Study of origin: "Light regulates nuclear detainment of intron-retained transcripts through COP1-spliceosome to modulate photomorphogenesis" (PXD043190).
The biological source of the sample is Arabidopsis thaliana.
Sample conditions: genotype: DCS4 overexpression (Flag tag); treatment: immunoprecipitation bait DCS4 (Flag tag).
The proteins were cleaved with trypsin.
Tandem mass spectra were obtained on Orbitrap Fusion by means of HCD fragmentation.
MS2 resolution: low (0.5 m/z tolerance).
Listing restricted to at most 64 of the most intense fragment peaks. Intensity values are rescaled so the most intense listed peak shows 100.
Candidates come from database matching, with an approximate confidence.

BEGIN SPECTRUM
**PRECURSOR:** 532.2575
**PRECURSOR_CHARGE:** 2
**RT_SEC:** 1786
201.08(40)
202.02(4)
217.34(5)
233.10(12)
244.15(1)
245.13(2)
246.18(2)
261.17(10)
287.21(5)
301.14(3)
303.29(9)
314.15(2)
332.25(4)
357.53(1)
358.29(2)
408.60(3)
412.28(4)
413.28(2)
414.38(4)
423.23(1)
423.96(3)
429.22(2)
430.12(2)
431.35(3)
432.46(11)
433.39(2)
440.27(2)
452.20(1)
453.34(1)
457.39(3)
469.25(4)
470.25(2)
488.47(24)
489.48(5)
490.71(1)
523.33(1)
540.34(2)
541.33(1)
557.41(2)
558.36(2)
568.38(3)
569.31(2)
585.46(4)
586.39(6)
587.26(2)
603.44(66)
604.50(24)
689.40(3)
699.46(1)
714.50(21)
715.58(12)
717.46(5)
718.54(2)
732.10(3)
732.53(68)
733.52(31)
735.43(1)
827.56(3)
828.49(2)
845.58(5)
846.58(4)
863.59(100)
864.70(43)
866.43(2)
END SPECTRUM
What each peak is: y(3) = 303.29, y(4) = 432.46, y(6) = 603.44, y(7) = 732.53, y(8) = 863.59, b(2) = 201.08, b(3) = 332.25, y(4)-H2O = 414.38, y(6)-H2O = 585.46, y(6)-NH3 = 586.39, y(7)-H2O = 714.50, y(8)-H2O = 845.58, b(5)-NH3 = 558.36, y(6)-NH3 M+1 = 587.26, y(6) M+1 = 604.50, y(7)-H2O M+1 = 715.58, y(7) M+1 = 733.52, y(8) M+1 = 864.70
Candidate: SLMENGEGVK (high, 99%)
PTMs: none; Theoretical neutral mass: 1062.5016 Da; Mass error: -1.0 ppm; Explained intensity: 75%; Precursor neutral mass: 1062.500 Da; Order not fixed by the main ion series: S1-L2, N5-G6, G8-K10